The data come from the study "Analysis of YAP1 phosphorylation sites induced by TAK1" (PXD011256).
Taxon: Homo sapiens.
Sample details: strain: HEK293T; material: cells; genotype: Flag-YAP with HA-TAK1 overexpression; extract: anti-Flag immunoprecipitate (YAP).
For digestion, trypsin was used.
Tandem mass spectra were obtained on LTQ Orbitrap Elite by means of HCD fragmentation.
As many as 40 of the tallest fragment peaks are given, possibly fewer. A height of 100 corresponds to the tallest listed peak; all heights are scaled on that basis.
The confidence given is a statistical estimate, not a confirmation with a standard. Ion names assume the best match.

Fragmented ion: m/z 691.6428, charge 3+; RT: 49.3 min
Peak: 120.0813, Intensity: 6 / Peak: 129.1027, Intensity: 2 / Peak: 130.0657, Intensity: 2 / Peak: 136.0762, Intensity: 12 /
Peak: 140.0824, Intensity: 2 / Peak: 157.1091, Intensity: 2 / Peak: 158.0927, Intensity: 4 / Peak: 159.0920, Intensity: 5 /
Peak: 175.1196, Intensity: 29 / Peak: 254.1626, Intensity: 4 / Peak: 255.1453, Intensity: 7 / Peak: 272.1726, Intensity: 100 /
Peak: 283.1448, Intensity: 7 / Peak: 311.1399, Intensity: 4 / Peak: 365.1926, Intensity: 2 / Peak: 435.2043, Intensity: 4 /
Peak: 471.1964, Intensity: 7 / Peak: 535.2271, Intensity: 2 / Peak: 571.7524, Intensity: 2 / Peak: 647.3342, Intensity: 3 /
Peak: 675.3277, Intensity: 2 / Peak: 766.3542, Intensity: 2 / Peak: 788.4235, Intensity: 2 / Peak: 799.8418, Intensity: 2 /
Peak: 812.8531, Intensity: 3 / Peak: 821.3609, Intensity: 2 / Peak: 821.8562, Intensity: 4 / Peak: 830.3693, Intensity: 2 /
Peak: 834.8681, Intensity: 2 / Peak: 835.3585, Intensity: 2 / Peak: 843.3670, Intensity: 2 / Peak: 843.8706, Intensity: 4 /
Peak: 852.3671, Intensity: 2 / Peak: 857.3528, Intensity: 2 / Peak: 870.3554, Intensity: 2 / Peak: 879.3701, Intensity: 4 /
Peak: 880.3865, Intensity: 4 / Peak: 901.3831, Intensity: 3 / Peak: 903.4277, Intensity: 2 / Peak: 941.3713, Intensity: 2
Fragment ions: 175.1196: y1 +R; 272.1726: y2 +P; 903.4277: y7; 311.1399: b2 +YF; 675.3277: b5 +LNH; 471.1964: b7(2+) +ID(+37.95); 535.2271: b8(2+) +Q; 843.8706: b13(2+); 901.3831: b14(2+) +D; 157.1091: y1-H2O; 158.0927: y1-NH3; 254.1626: y2-H2O; 255.1453: y2-NH3; 834.8681: b13-H2O(2+); 835.3585: b13-NH3(2+); 283.1448: a2; 647.3342: a5; 365.1926: int. LNH; 120.0813: immonium F; 136.0762: immonium Y; 159.0920: immonium W
Peptide call: YFLNHIDQTTTWQDPR, carrying a calcium ion in place of two protons (+37.947 Da) at an undetermined site
P(correct): 90%
Protein: Transcriptional coactivator YAP1 (YAP1, P46937)
Location: 188-203
Taxon: Homo sapiens
Observed mass: 2071.907 Da